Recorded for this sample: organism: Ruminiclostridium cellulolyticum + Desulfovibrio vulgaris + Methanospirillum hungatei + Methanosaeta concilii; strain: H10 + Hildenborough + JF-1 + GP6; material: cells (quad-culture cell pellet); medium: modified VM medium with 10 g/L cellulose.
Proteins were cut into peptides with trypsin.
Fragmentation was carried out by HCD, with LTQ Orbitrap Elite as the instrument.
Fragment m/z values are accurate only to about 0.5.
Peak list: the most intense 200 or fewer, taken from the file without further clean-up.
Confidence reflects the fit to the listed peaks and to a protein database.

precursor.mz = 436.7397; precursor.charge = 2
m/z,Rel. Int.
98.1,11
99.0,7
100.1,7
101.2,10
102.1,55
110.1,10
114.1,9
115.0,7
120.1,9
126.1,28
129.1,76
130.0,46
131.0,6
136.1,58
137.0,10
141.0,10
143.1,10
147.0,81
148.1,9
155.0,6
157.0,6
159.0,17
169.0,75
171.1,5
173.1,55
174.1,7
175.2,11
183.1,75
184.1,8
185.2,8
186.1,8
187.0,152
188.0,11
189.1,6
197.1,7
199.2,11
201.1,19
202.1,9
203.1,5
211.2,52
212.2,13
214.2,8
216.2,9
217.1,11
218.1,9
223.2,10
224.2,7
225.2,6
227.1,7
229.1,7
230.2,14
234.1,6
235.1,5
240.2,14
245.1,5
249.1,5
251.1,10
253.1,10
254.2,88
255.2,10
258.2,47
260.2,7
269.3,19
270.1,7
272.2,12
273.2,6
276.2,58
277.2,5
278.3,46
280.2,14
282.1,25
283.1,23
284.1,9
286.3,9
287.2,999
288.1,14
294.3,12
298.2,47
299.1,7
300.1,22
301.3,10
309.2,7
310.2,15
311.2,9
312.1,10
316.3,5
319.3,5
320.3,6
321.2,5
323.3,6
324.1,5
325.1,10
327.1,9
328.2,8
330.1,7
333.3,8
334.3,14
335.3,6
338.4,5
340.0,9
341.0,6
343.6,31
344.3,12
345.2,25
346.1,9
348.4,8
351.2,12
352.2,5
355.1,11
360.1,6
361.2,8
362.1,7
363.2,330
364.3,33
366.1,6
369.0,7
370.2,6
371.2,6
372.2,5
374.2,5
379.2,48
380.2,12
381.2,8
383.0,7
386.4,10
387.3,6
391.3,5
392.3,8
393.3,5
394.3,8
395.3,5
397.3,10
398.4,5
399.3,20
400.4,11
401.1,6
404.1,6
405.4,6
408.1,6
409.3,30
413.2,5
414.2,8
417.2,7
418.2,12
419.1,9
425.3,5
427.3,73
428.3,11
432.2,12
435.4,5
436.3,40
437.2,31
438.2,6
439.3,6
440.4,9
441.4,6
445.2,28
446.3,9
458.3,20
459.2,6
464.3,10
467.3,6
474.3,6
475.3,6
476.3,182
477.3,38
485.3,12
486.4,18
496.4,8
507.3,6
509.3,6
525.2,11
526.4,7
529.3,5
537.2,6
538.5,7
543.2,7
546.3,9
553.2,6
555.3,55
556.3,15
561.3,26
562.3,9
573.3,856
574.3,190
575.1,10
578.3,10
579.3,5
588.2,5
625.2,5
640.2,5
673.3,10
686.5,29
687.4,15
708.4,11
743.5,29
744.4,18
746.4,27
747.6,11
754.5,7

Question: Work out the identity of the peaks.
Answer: 147.0 is y1+ +K; 276.2 is y2+ +E; 363.2 is y3+ +S; 476.3 is y4+ +L; 573.3 is y5+ +P; 287.2 is y5++; 686.5 is y6+ +L; 743.5 is y7+ +G; 187.0 is b2+ +EG; 300.1 is b3+ +L; 129.1 is y1-H2O+; 258.2 is y2-H2O+; 345.2 is y3-H2O+; 555.3 is y5-H2O+; 169.0 is b2-H2O+; 282.1 is b3-H2O+; 379.2 is b4-H2O+; 102.1 is a1+; 364.3 is y3+ isotope; 380.2 is b4-H2O+ isotope; 477.3 is y4+ isotope; 556.3 is y5-H2O+ isotope; 574.3 is y5+ isotope; 687.4 is y6+ isotope

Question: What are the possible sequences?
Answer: EGLPLSEK (99%)

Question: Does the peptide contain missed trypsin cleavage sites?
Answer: Zero.

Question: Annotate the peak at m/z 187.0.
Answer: The ion b2+ gives the peak at m/z 187.0; it corresponds to the first 2 residues (EG), charge 1+.

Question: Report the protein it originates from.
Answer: Filamentation induced by cAMP protein Fic (Ccel_2696, B8I7D9, Ruminiclostridium cellulolyticum), residues 90 to 97.

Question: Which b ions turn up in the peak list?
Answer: b2 and b3.